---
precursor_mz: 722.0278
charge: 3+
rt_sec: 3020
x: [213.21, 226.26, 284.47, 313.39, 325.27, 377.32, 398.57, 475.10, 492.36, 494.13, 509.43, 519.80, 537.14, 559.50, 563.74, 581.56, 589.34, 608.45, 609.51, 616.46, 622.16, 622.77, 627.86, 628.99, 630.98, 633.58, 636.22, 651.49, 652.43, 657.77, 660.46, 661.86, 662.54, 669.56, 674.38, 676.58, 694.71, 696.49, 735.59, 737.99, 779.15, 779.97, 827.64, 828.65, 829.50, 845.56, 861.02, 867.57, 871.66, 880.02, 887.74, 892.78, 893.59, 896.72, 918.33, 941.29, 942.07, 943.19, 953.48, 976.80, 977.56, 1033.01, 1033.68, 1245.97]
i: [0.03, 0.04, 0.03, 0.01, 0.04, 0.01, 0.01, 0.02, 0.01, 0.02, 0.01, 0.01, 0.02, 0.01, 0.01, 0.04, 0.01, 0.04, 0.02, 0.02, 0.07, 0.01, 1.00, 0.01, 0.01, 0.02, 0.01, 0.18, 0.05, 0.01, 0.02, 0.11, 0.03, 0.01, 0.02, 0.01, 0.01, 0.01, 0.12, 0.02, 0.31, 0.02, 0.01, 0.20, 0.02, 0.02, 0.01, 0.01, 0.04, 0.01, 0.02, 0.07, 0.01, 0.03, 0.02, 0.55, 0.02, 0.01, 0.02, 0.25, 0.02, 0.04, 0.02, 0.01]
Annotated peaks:
661.86  y11^2
735.59  y12^2 +F
779.15  y13^2 +S
828.65  y14^2 +V
892.78  y15^2 +Q
941.29  y16^2 +P
627.86  y16^3
976.80  y17^2 +A
651.49  y17^3
1033.01  y18^2 +L
213.21  b2 +VL
284.47  b3 +A
608.45  b6 +PQV
609.51  b6 iso1
ID: VLAPQVSFGPEYASEEERR
Confidence: very high, 99%
PTMs: none; Molecular formula: C95H146N26O32; Explained intensity: 75%; Cleavages seen: 8 of 18; Measured neutral mass: 2163.062 Da; Residues the ladder does not order: G9-R19

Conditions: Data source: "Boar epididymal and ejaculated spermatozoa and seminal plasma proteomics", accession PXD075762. The analysed material came from Sus scrofa domesticus. Sample details: strain: Pietrain; material: epididymal spermatozoa; health: mature fertile; fraction: gel band 14; extract: SDS extraction, SDS-PAGE in-gel tryptic digest. Enzyme used for proteolysis: trypsin. The fragmentation method was CID, and the measurements were made on LTQ Orbitrap Velos. MS2 resolution: low (0.5 m/z tolerance).